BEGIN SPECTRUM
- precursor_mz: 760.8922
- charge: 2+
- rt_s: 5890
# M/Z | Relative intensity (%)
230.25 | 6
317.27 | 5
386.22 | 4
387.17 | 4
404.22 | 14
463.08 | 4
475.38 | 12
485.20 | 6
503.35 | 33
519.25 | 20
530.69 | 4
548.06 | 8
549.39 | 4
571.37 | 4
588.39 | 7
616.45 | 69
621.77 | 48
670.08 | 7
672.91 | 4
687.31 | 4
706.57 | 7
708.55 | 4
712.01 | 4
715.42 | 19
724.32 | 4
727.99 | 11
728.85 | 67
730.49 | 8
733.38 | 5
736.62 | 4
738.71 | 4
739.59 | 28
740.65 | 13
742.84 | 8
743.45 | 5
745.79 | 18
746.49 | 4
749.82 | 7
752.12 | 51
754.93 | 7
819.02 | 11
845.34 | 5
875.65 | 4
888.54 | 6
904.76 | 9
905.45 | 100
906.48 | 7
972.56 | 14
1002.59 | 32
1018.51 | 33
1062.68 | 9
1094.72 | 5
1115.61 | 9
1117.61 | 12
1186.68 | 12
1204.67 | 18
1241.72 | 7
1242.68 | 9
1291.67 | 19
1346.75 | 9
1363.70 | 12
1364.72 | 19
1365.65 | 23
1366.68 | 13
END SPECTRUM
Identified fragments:
519.25: y(4)
905.45: y(7)
1018.51: y(8)
1117.61: y(9)
1204.67: y(10)
317.27: b(1)
404.22: b(2)
503.35: b(3)
616.45: b(4)
1002.59: b(7)
1115.61: b(8)
1186.68: b(9)
1346.75: b(10)
888.54: y(7)-17
386.22: b(2)-18
485.20: b(3)-18
475.38: a(3)
588.39: a(4)
752.12: p-18^2
906.48: y(7) 13C
Proposed peptide: [TMT6plex]-SSVLPC[Carbamidomethyl]ELAC[Carbamidomethyl]R, probability 0.99
Molecular formula: C60[13C]4H110N17[15N]O20S2
Calculated mass: 1519.7690 Da
Precursor mass error: +0.6 ppm
Measured neutral mass: 1519.770 Da

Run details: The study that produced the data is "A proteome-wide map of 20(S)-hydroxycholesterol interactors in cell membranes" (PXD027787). Material from Mus musculus was analysed. Recorded for this sample: strain: NIH3T3; material: cell lysate; extract: biotinylated 20(S)-hydroxycholesterol probe pulldown; method: TMT6plex labelling, real-time search. The proteins were cleaved with trypsin. Fragmented using CID. Fragments were measured at unit resolution, so match them within 0.5 m/z.